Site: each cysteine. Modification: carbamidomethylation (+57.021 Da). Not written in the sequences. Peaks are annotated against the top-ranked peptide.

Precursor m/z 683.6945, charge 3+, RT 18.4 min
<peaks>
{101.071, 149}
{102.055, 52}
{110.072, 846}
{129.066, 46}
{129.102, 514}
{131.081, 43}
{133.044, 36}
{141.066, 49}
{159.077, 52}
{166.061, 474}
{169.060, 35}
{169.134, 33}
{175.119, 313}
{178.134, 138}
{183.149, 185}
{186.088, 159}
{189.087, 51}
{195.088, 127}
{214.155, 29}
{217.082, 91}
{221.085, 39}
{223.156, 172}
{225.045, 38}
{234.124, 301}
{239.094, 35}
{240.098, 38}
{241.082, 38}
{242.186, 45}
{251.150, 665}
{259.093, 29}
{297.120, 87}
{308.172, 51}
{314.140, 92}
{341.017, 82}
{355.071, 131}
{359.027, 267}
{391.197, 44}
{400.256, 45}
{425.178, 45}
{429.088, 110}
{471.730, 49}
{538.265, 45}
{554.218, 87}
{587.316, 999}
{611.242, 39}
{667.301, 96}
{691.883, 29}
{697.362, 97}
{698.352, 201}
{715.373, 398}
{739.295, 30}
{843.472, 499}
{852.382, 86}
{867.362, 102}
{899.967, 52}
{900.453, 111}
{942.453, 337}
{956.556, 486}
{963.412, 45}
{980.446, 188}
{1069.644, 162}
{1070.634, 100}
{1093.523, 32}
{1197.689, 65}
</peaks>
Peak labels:
  175.12 y1 +R
  391.20 y3 +SE
  587.32 y5 +PV
  715.37 y6 +Q
  843.47 y7 +K
  956.56 y8 +L
  1069.64 y9 +I
  1197.69 y10 +Q
  691.88 y12 2+ +GQ
  899.97 y16 2+
  251.15 b2 +IH
  308.17 b3 +G
  538.27 b5 +TE
  667.30 b6 +E
  852.38 b8 +GQ
  980.45 b9 +Q
  1093.52 b10 +I
  697.36 y6-H2O
  698.35 y6-NH3
  963.41 b9-NH3
  223.16 a2
  131.08 int(GT-CO)
  141.07 int(GT-H2O)
  159.08 int(GT)
  186.09 int(GQ)
  189.09 int(SE-CO)
  195.09 int(HG)
  217.08 int(SE)
  241.08 int(EE-H2O)
  242.19 int(LK)
  259.09 int(EE)
  425.18 int(HGTE)
  101.07 imm. Q
  102.06 imm. E
  110.07 imm. H
Best match: IHGTEEGQQILKQPVSER
Chance of being right: 0.99
Modifications: none; Intensity explained: 64%; Bond coverage: 12 of 17; Protein: Nuclear mitotic apparatus protein 1 (NUMA1, Q14980); Residues: 43-60; Neutral mass: 2048.062 Da

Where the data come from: The sample material stems from Homo sapiens. The sample: strain: primary human umbilical vein endothelial cells (HUVEC); material: cells; extract: nuclear protein fraction; treatment: untreated control; method: Q Exactive, data-dependent label-free. Digest: trypsin. The peptide ions were fragmented by HCD.